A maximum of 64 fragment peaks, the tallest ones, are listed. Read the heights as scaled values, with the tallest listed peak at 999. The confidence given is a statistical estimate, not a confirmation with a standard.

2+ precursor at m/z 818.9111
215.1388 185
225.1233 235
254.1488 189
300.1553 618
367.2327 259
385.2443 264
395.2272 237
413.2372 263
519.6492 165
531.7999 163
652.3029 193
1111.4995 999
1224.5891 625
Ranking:
1) ELGLIGSDSINNYNK, good
Modifications: none | Molecular formula: C70H113N19O26 | Precursor error: -1.7 ppm | Share of listed intensity explained: 82% | Bond coverage: 4 of 14 | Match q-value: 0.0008 | Protein: N-terminal acetyltransferase B complex subunit MDM20 (MDM20, Q12387) | Protein positions: 369-383 | Species: Saccharomyces cerevisiae | Observed mass: 1635.808 Da | Cleavage: one end was not made by the enzyme | Order not shown by the fragments: E1-G3, G6-I10, N11-K15
Explained peaks:
y5 652.3029
y10 1111.4995
y11 1224.5891
b3 300.1553
b4 413.2372
b2-H2O 225.1233
b4-H2O 395.2272
a2 215.1388
a4 385.2443

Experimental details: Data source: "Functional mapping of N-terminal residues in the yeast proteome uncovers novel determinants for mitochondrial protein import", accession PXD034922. The sample comes from Saccharomyces cerevisiae. The sample: strain: BY4741; material: cells; genotype: NAT3-protein A tagged; treatment: bait Nat3p (NatB); extract: IgG affinity purification of translating ribosomes (sel-TRAP). The proteins underwent trypsin digestion. Fragmentation was carried out by HCD, with Q Exactive as the instrument.